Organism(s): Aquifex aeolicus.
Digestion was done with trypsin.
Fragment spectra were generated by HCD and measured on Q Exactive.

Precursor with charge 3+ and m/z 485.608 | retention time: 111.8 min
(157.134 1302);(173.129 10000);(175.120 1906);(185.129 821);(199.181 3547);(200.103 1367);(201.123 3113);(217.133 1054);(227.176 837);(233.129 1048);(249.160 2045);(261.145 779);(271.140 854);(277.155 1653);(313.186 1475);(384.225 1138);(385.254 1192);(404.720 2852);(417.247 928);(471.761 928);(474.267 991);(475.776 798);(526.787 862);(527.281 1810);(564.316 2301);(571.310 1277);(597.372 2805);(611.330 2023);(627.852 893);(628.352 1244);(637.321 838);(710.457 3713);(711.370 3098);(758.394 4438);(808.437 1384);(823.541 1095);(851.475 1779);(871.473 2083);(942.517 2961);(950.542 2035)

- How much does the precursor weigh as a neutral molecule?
  1453.802 Da, i.e. (m/z − 1.00728) × 3.

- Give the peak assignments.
  173.13,a2
758.39,y6
201.12,b2
942.52,y8
871.47,y7
611.33,y5
175.12,y1
527.28,y9-NH3^2
313.19,int LAQ
200.10,int AQ
157.13,int LA-CO
571.31,y10^2
628.35,y11^2+i
384.23,int LAQA
474.27,y4
471.76,y8^2
627.85,y11^2
526.79,y9-H2O^2
271.14,int AQA
185.13,int LA

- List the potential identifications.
  TVLAQAIFHEGLR
Conf.: 0.99
Alternatives: -

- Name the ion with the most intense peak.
  m/z: 173.129 | Ion: a2 | Description: the first 2 residues (TV), charge 1+, minus CO

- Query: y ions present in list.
  y1, y4, y5, y6, y7, y8, y10 and y11.

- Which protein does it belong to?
  Chaperonin GroEL (groEL, O67943), residues 93 to 105.

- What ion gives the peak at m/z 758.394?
  For m/z 758.394, the assignment is y6: the last 6 residues (FHEGLR), charge 1+.